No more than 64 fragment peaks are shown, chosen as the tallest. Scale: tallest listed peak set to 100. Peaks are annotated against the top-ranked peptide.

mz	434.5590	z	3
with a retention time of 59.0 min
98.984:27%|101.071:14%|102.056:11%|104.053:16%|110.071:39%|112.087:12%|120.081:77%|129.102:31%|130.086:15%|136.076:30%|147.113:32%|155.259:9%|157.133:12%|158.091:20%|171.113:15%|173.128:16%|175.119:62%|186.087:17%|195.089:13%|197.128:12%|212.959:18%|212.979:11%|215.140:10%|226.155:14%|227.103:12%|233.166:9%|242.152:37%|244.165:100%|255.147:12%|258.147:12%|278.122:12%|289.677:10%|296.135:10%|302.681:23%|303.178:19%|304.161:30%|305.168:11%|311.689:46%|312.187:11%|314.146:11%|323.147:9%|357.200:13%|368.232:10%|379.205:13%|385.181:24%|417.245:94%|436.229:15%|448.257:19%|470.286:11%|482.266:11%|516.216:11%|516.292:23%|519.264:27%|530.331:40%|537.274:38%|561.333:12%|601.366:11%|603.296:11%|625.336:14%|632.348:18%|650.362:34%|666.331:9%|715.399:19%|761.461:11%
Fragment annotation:
101.071: imm. Q
102.056: imm. E
104.053: imm. M
112.087: imm. R-NH3
158.091: a2+
175.119: y1+
186.087: b2+
296.135: b3-H2O+
304.161: y2+
314.146: b3+
385.181: b4+
417.245: y3+
516.216: b5+
530.331: y4+
601.366: y5+
Sequence: NAQAMANALLER
Assignment confidence: almost certain, 99%
Modified residues: none
Theoretical neutral mass: 1300.6558 Da
Precursor mass error: -0.5 ppm
Matched intensity: 28%
Bonds covered: 9 of 11
Species: Bos taurus
Neutral mass: 1300.655 Da
Stretches of unproven order: N1-A2, A6-N7

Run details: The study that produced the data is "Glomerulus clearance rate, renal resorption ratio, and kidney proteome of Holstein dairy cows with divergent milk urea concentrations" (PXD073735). Origin (species): Bos taurus. Recorded for this sample: strain: German Holstein; material: kidney cortex and medulla; medium: total mixed ration, 15% crude protein. The protease here was trypsin. Source instrument: Q Exactive HF.